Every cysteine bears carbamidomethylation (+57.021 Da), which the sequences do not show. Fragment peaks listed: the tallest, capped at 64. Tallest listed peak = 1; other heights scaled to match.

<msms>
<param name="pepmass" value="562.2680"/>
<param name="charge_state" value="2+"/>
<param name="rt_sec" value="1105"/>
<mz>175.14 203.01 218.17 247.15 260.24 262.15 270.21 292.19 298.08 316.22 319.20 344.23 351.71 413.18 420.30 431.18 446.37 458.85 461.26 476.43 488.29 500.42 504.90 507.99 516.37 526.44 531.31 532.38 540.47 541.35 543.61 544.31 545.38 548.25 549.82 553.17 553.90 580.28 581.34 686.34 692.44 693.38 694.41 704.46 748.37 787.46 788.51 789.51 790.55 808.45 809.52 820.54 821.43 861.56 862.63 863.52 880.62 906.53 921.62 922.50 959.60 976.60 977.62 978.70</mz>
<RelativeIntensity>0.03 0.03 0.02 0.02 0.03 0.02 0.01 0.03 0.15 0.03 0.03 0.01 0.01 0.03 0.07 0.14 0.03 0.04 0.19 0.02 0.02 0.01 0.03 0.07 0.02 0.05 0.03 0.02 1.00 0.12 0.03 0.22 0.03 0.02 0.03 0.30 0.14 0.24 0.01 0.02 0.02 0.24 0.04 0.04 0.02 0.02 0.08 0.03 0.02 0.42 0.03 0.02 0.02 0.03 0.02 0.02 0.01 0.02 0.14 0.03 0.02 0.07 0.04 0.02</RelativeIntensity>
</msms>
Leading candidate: DSLDLCTTAK
Match confidence: firm, 99%
PTMs: only the fixed ones | Elemental formula: C45H78N12O19S | Calculated mass: 1122.5227 Da | Precursor error: -1.1 ppm | Intensity explained: 55% | Cleavages seen: 8 of 9 | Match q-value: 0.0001 | Protein: Pentacotripeptide-repeat region of PRORP domain-containing protein (Tb11.02.5120, Q384U4) | Location: 437-446 | Organism: Trypanosoma brucei | Precursor neutral mass: 1122.521 Da | Order taken from the database: A9-K10
Fragment ions: 218.17 (y2) | 319.20 (y3) | 420.30 (y4) | 580.28 (y5) | 693.38 (y6) | 808.45 (y7) | 921.62 (y8) | 461.26 (y8 2+) | 504.90 (y9 2+) | 203.01 (b2) | 316.22 (b3) | 431.18 (b4) | 544.31 (b5) | 704.46 (b6) | 298.08 (b3-H2O) | 413.18 (b4-H2O) | 526.44 (b5-H2O) | 686.34 (b6-H2O) | 959.60 (b9-H2O) | 175.14 (a2) | 516.37 (a5) | 553.17 (prec-H2O 2+) | 545.38 (b5 iso1) | 581.34 (y5 iso1) | 694.41 (y6 iso1) | 809.52 (y7 iso1) | 922.50 (y8 iso1)

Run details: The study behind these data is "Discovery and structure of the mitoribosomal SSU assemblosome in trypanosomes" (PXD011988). Sample from Trypanosoma brucei brucei TREU927. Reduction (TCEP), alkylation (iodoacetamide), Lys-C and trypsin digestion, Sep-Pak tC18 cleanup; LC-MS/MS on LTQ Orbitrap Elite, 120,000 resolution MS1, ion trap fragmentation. Sample conditions: strain: TREU927; material: affinity-purified mitoribosomal small subunit assembly intermediate. The enzyme used for digestion was trypsin. What were the spectra measured on? LTQ Orbitrap Elite. Expect fragment mass errors of up to 0.5 m/z.